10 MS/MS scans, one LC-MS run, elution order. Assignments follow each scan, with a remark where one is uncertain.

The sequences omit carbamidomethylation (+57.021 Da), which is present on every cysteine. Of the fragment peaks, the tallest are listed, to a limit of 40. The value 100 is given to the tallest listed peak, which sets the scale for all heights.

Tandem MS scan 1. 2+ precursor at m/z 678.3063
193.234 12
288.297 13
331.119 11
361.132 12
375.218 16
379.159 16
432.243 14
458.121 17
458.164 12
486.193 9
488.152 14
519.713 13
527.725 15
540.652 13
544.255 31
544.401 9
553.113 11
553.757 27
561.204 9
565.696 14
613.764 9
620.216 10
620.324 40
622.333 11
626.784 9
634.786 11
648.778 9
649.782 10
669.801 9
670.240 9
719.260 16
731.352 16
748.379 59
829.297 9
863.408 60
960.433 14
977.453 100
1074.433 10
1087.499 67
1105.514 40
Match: SYQNDQSTGDIK (almost certain)
PTMs: none
Monoisotopic mass: 1354.6001 Da
Error: -1.5 ppm
Cleavages seen: 8 of 11
Peak assignments: {"361.132": "int. STGD", "375.218": "y3", "379.159": "b3", "432.243": "y4", "486.193": "int. QNDQ", "544.255": "y10-H2O++", "620.324": "y6", "634.786": "y11++", "719.260": "b6-NH3", "731.352": "y7-NH3", "748.379": "y7", "863.408": "y8", "960.433": "y9-NH3", "977.453": "y9", "1087.499": "y10-H2O", "1105.514": "y10"}

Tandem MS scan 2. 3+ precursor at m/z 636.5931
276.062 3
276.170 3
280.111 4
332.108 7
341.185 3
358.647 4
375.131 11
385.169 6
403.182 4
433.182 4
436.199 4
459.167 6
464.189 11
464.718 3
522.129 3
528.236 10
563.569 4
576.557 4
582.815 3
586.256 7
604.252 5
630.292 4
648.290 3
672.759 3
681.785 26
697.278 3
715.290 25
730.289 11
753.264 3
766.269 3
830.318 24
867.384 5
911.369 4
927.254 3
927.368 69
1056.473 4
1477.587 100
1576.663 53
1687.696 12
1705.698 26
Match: SDEVDCFKPDEGCGHR (almost certain)
PTMs: only the fixed ones
Monoisotopic mass: 1906.7574 Da
Error: +0.0 ppm
Cleavages seen: 8 of 15
Peak assignments: {"276.062": "int. DC", "276.170": "int. FK", "332.108": "b3", "375.131": "int. VDC", "436.199": "int. CFK", "459.167": "int. DEVD", "464.189": "y8++", "528.236": "y9++", "681.785": "y11++", "697.278": "y6-H2O", "715.290": "y6", "730.289": "y12-H2O++", "830.318": "y7", "927.368": "y8", "1477.587": "y12", "1576.663": "y13", "1687.696": "y14-H2O", "1705.698": "y14"}

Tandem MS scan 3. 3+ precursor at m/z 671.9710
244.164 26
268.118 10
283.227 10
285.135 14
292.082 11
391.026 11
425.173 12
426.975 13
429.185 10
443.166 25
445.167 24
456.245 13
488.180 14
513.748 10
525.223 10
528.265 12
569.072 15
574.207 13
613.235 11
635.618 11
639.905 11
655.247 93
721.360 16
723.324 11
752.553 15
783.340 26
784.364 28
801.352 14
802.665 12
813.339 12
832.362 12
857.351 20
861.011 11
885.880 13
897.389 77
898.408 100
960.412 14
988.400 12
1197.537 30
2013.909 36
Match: FHCEPVSMKPGQCPDPK (almost certain)
PTMs: only the fixed ones
Monoisotopic mass: 2012.8907 Da
Error: +0.2 ppm
Cleavages seen: 9 of 16
Peak assignments: {"244.164": "y2", "285.135": "b2", "429.185": "b7++", "445.167": "b3", "456.245": "y4", "513.748": "y9++", "574.207": "b4", "655.247": "int. PGQCPD", "783.340": "y7-H2O", "801.352": "y7", "857.351": "b7", "885.880": "b15++", "898.408": "y8", "960.412": "a8", "988.400": "b8", "2013.909": "prec"}

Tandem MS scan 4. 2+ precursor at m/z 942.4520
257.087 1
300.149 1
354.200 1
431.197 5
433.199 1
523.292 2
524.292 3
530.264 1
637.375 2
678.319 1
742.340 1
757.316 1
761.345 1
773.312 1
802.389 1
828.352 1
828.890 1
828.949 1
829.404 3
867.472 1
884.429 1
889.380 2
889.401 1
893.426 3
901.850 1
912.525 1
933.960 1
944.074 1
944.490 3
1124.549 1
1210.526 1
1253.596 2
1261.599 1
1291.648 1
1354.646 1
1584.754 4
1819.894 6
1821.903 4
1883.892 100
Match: VEAMVTEEETEITM[+15.9949]KK (highly likely)
PTMs: oxidation on M14
Monoisotopic mass: 1882.8904 Da
Error: -0.5 ppm
Cleavages seen: 7 of 15
Peak assignments: {"431.197": "b4", "523.292": "y4", "530.264": "b5", "742.340": "b7-H2O", "889.401": "b8", "1124.549": "y9", "1253.596": "y10", "1354.646": "y11", "1584.754": "y13", "1883.892": "prec"}

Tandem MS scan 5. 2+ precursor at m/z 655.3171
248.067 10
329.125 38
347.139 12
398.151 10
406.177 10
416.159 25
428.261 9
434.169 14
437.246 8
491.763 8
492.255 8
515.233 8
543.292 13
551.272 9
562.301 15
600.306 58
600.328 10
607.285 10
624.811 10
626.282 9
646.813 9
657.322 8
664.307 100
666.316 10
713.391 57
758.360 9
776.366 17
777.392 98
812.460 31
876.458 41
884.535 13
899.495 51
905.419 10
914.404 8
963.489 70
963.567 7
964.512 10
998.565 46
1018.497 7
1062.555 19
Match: CSVSVLGDIM[+15.9949]GR (more likely than not); CSVSVLGDLM[+15.9949]GR (less likely)
Peak assignments, taking the likeliest candidate: {"248.067": "b2", "329.125": "b3-H2O", "347.139": "b3", "406.177": "a4", "416.159": "b4-H2O", "428.261": "y4-CH4SO", "434.169": "b4", "492.255": "y4", "515.233": "b5-H2O", "600.306": "y6-CH4SO", "607.285": "y5", "664.307": "y6", "713.391": "y7-CH4SO", "777.392": "y7", "812.460": "y8-CH4SO", "876.458": "y8", "899.495": "y9-CH4SO", "963.489": "y9", "998.565": "y10-CH4SO", "1062.555": "y10"}

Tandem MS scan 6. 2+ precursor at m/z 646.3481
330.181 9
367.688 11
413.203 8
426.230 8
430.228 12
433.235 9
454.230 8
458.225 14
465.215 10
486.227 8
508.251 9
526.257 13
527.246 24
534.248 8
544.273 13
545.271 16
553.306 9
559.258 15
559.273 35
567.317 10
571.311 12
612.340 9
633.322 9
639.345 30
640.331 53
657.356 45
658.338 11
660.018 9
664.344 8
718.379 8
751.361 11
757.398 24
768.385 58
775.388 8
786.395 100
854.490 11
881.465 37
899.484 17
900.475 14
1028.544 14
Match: QVTSQLEIFVQ (highly likely)
PTMs: none
Monoisotopic mass: 1290.6820 Da
Error: -0.2 ppm
Cleavages seen: 4 of 10
Peak assignments: {"430.228": "int. TSQL", "458.225": "int. SQLE", "526.257": "b5-H2O", "527.246": "b5-NH3", "544.273": "b5", "639.345": "b6-H2O", "640.331": "b6-NH3", "657.356": "b6", "768.385": "b7-H2O", "786.395": "b7", "881.465": "b8-H2O", "899.484": "b8", "1028.544": "b9-H2O"}

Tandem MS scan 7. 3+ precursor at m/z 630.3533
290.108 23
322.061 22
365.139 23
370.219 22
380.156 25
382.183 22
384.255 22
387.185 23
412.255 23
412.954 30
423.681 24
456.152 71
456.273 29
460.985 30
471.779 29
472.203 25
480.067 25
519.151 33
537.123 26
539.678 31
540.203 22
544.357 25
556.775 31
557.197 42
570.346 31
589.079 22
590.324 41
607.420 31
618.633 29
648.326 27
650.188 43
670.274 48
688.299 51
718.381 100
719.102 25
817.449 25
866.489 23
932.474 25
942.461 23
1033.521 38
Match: LFIGLAGLATDVQTVSQR (highly likely)
PTMs: none
Monoisotopic mass: 1888.0418 Da
Error: -2.0 ppm
Cleavages seen: 5 of 17
Peak assignments: {"387.185": "int. ATDV", "590.324": "y5", "718.381": "y6", "817.449": "y7", "932.474": "y8", "1033.521": "y9"}

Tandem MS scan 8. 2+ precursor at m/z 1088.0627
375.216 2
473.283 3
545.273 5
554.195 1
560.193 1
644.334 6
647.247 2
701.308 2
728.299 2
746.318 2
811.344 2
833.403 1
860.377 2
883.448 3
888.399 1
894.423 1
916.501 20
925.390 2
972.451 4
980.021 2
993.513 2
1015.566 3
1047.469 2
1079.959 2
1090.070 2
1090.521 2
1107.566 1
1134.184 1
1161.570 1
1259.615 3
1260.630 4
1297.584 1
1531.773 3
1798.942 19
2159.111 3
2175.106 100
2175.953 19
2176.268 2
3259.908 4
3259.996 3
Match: FASAPAVGCWLVPFQAVAQR (highly likely)
PTMs: only the fixed ones
Monoisotopic mass: 2174.1095 Da
Error: +0.6 ppm
Cleavages seen: 7 of 19
Peak assignments: {"473.283": "y4", "545.273": "b6", "644.334": "b7", "916.501": "y8", "1015.566": "y9", "1047.469": "b10", "1259.615": "b12", "1531.773": "y13", "1798.942": "y16", "2175.106": "prec"}

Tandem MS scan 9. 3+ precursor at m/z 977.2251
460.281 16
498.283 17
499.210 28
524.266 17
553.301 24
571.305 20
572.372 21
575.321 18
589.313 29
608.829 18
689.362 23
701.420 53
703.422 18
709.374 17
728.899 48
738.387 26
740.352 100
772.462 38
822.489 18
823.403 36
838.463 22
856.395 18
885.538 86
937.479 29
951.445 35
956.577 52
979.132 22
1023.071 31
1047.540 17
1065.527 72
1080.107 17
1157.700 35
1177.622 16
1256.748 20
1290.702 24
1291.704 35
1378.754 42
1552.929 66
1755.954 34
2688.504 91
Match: LQPGSEQPNIIISPLSVSLALAELALGAK (highly likely)
PTMs: none
Monoisotopic mass: 2928.6536 Da
Error: -0.0 ppm
Cleavages seen: 11 of 28
Peak assignments: {"499.210": "int. PGSEQ", "572.372": "y6", "701.420": "y7", "740.352": "b7", "772.462": "y8", "885.538": "y9", "951.445": "b9", "956.577": "y10", "1177.622": "b11", "1290.702": "b12", "1291.704": "b12 iso1", "1552.929": "y16", "1755.954": "b17-H2O", "2688.504": "y27"}

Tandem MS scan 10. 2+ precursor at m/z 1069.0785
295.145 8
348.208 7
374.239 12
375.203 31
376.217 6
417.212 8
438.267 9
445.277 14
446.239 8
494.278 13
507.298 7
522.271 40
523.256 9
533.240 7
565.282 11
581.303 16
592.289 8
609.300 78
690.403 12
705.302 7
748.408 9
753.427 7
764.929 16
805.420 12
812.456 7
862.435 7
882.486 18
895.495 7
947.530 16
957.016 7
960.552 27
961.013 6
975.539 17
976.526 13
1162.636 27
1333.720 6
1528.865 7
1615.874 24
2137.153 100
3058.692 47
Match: NIFFSPVGIAMALSMLAVGAK (highly likely)
PTMs: none
Monoisotopic mass: 2136.1475 Da
Error: -2.4 ppm
Cleavages seen: 9 of 20
Peak assignments: {"295.145": "int. FF", "374.239": "y4", "375.203": "b3", "438.267": "int. PVGIA", "445.277": "y5", "494.278": "a4", "522.271": "b4", "581.303": "a5", "609.300": "b5", "764.929": "y16++", "805.420": "b7", "862.435": "b8", "947.530": "a9", "960.552": "y10", "975.539": "b9", "1162.636": "y12", "1528.865": "y16", "1615.874": "y17", "2137.153": "prec"}

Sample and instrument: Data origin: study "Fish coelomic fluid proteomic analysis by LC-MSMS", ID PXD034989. The peptides come from proteins digested with trypsin. Acquired on timsTOF Pro.